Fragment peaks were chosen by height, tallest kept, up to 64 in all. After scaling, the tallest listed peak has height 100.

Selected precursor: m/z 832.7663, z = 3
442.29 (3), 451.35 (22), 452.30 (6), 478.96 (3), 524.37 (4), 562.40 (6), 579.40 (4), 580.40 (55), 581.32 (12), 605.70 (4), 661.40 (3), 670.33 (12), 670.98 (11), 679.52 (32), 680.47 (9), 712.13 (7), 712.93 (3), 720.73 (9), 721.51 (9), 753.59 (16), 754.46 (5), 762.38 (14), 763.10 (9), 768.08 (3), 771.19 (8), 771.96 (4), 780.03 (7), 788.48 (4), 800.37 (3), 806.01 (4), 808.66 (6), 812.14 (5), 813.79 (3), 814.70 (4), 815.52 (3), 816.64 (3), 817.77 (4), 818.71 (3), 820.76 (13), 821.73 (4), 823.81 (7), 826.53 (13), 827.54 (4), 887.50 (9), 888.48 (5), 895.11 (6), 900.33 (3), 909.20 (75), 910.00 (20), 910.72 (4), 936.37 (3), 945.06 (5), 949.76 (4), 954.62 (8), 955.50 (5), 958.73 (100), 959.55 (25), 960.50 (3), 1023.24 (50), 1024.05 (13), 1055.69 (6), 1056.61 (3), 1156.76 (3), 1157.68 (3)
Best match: [+304.2071]-HFAGAVC[+57.0215]YETTQFVEK[+304.2071] as its M+1 isotope
Confidence: 0.75
Competing matches: [+304.2071]-HFAGAVC[+57.0215]YETTQ[+0.9840]FVEK[+304.2071], probability 0.15
The 1 Da shift has two readings: isotope or deamidation.
Species: Homo sapiens | Precursor neutral mass: 2495.277 Da (M+1 peak)
Peak labels (first sequence): 442.29 b1, 451.35 y1, 452.30 y1 M+1, 562.40 y2-H2O, 580.40 y2, 581.32 y2 M+1, 670.33 b9++, 679.52 y3, 680.47 y3 M+1, 720.73 b10++, 762.38 b11-H2O++, 788.48 b5, 826.53 y4, 827.54 y4 M+1, 887.50 b6, 888.48 b6 M+1, 909.20 b13++, 954.62 y5, 955.50 y5 M+1, 958.73 b14++, 1023.24 b15++, 1055.69 y6, 1056.61 y6 M+1, 1156.76 y7

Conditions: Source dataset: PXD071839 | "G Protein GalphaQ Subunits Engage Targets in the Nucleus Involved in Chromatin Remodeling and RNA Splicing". The sample is from Homo sapiens. Biotin labeling (500 µM, 1 h), streptavidin pulldown, on-bead trypsin digestion, TMT10plex labeling, high-pH reversed-phase fractionation into 8 fractions; nano-LC C18 on Orbitrap Fusion with multinotch SPS-MS3; Proteome Discoverer 2.4. Cleaved with trypsin. Fragment spectra were generated by CID and measured on Orbitrap Fusion. The fragment scans are low resolution (about ±0.5 m/z).